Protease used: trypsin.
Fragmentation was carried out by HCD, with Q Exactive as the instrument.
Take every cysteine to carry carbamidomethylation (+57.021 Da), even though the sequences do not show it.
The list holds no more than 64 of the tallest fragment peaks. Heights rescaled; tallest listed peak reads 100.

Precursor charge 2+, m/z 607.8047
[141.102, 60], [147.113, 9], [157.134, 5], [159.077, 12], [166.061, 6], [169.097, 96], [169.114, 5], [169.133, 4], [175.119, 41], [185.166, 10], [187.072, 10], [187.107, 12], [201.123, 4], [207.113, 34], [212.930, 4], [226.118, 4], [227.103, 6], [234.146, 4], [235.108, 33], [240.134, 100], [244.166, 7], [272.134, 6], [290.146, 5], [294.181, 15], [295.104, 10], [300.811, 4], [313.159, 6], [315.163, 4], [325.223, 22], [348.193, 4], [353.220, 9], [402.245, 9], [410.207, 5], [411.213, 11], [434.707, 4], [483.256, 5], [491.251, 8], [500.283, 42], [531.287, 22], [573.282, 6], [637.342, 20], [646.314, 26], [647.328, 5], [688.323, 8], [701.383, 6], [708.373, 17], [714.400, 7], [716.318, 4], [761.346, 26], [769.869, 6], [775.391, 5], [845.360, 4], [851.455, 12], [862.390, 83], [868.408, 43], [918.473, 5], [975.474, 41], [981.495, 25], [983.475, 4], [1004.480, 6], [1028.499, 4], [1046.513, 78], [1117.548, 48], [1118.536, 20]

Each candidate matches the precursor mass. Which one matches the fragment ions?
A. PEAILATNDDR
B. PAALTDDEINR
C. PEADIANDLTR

B. Per candidate, the matched b and y ions number 4 for A, 12 for B and 3 for C.

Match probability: 99%
Fragment assignments: a2 141.102, b2 169.097, y1 175.119, b3 240.134, y2-NH3 272.134, a4 325.223, b4 353.220, y3 402.245, y4 531.287, y5 646.314, y6 761.346, y7-NH3 845.360, y7 862.390, y8 975.474, y9-H2O 1028.499, y9 1046.513, y10 1117.548